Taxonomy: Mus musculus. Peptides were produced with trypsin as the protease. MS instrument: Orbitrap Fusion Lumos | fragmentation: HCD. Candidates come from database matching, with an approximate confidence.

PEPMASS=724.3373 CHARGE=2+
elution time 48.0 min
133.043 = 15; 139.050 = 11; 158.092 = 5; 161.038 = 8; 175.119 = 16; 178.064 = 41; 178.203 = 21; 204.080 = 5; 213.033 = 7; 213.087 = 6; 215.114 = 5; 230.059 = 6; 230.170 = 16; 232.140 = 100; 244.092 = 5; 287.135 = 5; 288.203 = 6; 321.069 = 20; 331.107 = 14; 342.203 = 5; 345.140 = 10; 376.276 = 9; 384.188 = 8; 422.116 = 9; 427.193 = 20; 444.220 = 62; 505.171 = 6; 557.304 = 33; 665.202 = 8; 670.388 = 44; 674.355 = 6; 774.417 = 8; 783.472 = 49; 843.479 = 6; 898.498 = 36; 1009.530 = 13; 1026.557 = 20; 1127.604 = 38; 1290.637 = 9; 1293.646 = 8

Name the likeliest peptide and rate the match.
C[+57.0215]C[+57.0215]TQDILLPDGR
Assignment confidence: 0.99
Other contenders: none in contention

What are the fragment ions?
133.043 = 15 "a1"; 139.050 = 11 "unknown"; 158.092 = 5 "y1-NH3"; 161.038 = 8 "unknown"; 175.119 = 16 "y1"; 178.064 = 41 "unknown"; 178.203 = 21 "unknown"; 204.080 = 5 "unknown"; 213.033 = 7 "unknown"; 213.087 = 6 "int. PD"; 215.114 = 5 "y2-NH3"; 230.059 = 6 "unknown"; 230.170 = 16 "unknown"; 232.140 = 100 "y2"; 244.092 = 5 "int. QD"; 287.135 = 5 "unknown"; 288.203 = 6 "unknown"; 321.069 = 20 "b2"; 331.107 = 14 "unknown"; 342.203 = 5 "int. DIL"; 345.140 = 10 "int. TQD"; 376.276 = 9 "unknown"; 384.188 = 8 "unknown"; 422.116 = 9 "b3"; 427.193 = 20 "y4-NH3"; 444.220 = 62 "y4"; 505.171 = 6 "int. C[+57.0215]TQD"; 557.304 = 33 "y5"; 665.202 = 8 "b5"; 670.388 = 44 "y6"; 674.355 = 6 "unknown"; 774.417 = 8 "unknown"; 783.472 = 49 "y7"; 843.479 = 6 "unknown"; 898.498 = 36 "y8"; 1009.530 = 13 "y9-NH3"; 1026.557 = 20 "y9"; 1127.604 = 38 "y10"; 1290.637 = 9 "unknown"; 1293.646 = 8 "unknown"

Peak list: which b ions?
b2, b3 and b5.

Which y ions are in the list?
y1, y2, y4, y5, y6, y7, y8, y9 and y10.